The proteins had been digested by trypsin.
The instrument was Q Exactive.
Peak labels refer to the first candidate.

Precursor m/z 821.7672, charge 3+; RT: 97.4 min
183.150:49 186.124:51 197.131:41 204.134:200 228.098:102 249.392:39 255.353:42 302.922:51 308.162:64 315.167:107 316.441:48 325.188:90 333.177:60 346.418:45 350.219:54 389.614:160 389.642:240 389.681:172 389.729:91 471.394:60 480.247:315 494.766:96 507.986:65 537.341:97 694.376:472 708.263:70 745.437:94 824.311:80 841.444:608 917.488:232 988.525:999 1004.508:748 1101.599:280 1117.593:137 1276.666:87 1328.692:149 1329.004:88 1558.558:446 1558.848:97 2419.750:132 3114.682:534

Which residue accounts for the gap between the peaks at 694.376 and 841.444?
A difference of 147.068 is observed; it matches phenylalanine (F), residue mass 147.068.

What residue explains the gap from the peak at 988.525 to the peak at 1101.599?
Between the peaks lies a gap of 113.074, matching leucine or isoleucine (L/I), for which the residue mass is 113.084.

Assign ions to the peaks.
y2+ 204.134
y3+ 333.177
y4+ 480.247
y6+ 694.376
y7+ 841.444
y8+ 1004.508
y9+ 1117.593
b3+ 325.188
b5+ 537.341
b7+ 745.437
b9+ 917.488
b10+ 988.525
b10++ 494.766
b11+ 1101.599
y2-H2O+ 186.124
y3-H2O+ 315.167
b3-NH3+ 308.162
b14-H2O+ 1328.692
internal-VLH 350.219

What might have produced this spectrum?
NPIVLHAGDALSGTLYFTLFEGK
Chance of being right: 99%
Close rivals: none in contention

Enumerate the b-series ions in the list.
b3, b5, b7, b9, b10 and b11.

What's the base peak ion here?
m/z 988.525, ion b10+, the first 10 residues (NPIVLHAGDA), charge 1+.